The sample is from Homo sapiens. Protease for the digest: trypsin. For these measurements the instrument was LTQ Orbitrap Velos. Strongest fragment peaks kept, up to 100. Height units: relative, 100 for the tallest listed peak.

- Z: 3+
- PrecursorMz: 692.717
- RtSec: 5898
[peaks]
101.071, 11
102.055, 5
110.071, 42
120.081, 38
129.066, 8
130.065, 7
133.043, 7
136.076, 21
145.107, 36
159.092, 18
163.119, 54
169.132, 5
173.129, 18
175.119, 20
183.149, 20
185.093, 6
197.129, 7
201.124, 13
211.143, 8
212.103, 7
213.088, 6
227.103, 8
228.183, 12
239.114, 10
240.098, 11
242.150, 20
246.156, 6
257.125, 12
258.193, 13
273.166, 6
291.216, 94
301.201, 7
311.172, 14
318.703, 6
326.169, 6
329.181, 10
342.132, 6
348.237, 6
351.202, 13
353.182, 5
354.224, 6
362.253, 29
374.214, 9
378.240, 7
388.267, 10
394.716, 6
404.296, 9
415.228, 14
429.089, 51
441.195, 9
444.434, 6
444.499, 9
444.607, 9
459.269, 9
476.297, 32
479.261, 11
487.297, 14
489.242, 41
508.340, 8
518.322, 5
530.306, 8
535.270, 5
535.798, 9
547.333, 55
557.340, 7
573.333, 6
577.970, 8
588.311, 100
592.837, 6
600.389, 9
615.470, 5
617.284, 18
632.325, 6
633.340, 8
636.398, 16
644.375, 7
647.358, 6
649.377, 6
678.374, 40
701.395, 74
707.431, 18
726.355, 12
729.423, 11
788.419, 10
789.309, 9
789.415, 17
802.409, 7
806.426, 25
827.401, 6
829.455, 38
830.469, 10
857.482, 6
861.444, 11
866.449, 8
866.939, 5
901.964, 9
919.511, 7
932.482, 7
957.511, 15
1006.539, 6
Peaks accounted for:
101.071: Q immonium
257.125: int(ANA)
273.166: b(1)
291.216: y(1)
311.172: int(QLS-H2O)
329.181: int(QLS)
362.253: y(2)
374.214: b(2)
459.269: y(3)-NH3
476.297: y(3)
489.242: b(3)
530.306: y(4)-NH3
547.333: y(4)
588.311: b(4)
678.374: y(5)
701.395: b(5)
789.415: y(6)-NH3
806.426: y(6)
829.455: b(6)
919.511: y(7)
957.511: b(7)
1006.539: y(8)
Likeliest peptide: [iTRAQ4plex]-QTDVLQQLSIQMANAK[iTRAQ4plex]
Confidence: 99%
Modified residues: an iTRAQ 4-plex tag on the N-terminus and an iTRAQ 4-plex tag on K16; Theoretical neutral mass: 2075.1289 Da; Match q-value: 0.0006; Protein match: Cytoplasmic dynein 1 heavy chain 1 (DYNC1H1, Q14204); Protein positions: 1850-1865; Taxon: Homo sapiens; Order not fixed by the main ion series: none